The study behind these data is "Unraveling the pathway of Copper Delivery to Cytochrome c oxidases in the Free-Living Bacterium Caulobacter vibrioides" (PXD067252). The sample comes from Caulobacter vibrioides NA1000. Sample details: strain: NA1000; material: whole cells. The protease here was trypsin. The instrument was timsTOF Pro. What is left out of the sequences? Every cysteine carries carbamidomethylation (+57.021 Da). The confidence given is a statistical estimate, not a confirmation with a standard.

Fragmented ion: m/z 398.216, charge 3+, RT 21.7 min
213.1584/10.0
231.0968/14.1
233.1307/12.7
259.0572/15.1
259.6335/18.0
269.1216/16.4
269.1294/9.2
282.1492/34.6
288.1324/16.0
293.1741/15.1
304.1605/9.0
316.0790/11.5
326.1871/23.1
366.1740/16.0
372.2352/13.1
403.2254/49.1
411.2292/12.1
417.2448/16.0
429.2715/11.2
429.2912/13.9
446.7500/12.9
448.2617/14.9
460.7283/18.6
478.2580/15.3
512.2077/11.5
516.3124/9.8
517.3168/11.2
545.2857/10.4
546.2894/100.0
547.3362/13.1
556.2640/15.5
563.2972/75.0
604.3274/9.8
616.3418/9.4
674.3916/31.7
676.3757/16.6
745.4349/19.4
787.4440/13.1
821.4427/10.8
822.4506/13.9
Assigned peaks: y3 (417.2448) | y4 (546.2894) | y5 (674.3916) | y6 (821.4427) | y6++ (411.2292) | y7++ (446.7500)
Ranking: {"QTAAFKEELR": 0.99}
Mods: none | Theoretical neutral mass: 1191.6248 Da | Matched intensity: 24% | Bonds covered: 5 of 9 | Taxon: Caulobacter vibrioides | Order not shown by the fragments: Q1-A3, E8-R10